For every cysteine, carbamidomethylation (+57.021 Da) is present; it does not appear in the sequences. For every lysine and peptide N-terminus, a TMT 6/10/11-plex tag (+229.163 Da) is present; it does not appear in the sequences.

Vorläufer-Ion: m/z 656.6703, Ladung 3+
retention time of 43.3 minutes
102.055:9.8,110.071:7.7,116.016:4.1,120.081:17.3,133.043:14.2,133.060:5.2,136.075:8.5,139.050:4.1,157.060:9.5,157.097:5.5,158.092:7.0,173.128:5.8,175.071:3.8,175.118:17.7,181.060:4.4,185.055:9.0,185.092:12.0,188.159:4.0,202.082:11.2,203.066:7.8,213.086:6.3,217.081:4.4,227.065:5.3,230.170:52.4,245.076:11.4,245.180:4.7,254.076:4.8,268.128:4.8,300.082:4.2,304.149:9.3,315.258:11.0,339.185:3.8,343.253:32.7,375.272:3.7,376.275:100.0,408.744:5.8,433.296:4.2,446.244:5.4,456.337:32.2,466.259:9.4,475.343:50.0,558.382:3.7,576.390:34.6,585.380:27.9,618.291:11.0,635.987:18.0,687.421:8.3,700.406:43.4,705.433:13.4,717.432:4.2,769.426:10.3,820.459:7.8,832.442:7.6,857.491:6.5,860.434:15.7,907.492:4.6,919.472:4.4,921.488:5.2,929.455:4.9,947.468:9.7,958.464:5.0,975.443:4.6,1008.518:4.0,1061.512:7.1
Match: IIEDCSNSDETVK
Assignment confidence: 0.99
Chemical formula: C76[13C]8H140N18[15N]2O31S | Monoisotopic mass: 1966.9923 Da | Mass error: -1.6 ppm | Backbone bonds with an ion: 12 of 12 | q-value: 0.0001 | Source protein: Ubiquitin carboxyl-terminal hydrolase 9X (Usp9x, P70398) | Residues: 2289-2301 | Neutral mass: 1966.989 Da
Fragment matches:
102.055:9.8 (immonium E),110.071:7.7 (n/a),116.016:4.1 (n/a),120.081:17.3 (n/a),133.043:14.2 (immonium C(cam)),133.060:5.2 (n/a),136.075:8.5 (n/a),139.050:4.1 (n/a),157.060:9.5 (n/a),157.097:5.5 (n/a),158.092:7.0 (n/a),173.128:5.8 (n/a),175.071:3.8 (SD-CO internal),175.118:17.7 (n/a),181.060:4.4 (n/a),185.055:9.0 (SD-H2O internal),185.092:12.0 (n/a),188.159:4.0 (n/a),202.082:11.2 (SN internal),203.066:7.8 (SD internal),213.086:6.3 (n/a),217.081:4.4 (ED-CO internal),227.065:5.3 (ED-H2O internal),230.170:52.4 (cleaved tag),245.076:11.4 (ED internal),245.180:4.7 (n/a),254.076:4.8 (n/a),268.128:4.8 (n/a),300.082:4.2 (n/a),304.149:9.3 (n/a),315.258:11.0 (a_1),339.185:3.8 (n/a),343.253:32.7 (b_1),375.272:3.7 (n/a),376.275:100.0 (y_1),408.744:5.8 (n/a),433.296:4.2 (n/a),446.244:5.4 (n/a),456.337:32.2 (b_2),466.259:9.4 (n/a),475.343:50.0 (y_2),558.382:3.7 (y_3-H2O),576.390:34.6 (y_3),585.380:27.9 (b_3),618.291:11.0 (n/a),635.987:18.0 (n/a),687.421:8.3 (y_4-H2O),700.406:43.4 (b_4),705.433:13.4 (y_4),717.432:4.2 (n/a),769.426:10.3 (n/a),820.459:7.8 (y_5),832.442:7.6 (a_5),857.491:6.5 (n/a),860.434:15.7 (b_5),907.492:4.6 (y_6),919.472:4.4 (a_6),921.488:5.2 (n/a),929.455:4.9 (b_6-H2O),947.468:9.7 (b_6),958.464:5.0 (n/a),975.443:4.6 (n/a),1008.518:4.0 (n/a),1061.512:7.1 (b_7)

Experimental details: Taxonomy: Mus musculus. Conditions of this sample: material: CD4+ T cell blasts; extract: streptavidin affinity purification; mixed: p110δ-AviTag vs control pull-down, unstimulated vs TCR-stimulated. The proteins had been digested by trypsin. Acquired on Q Exactive Plus with HCD.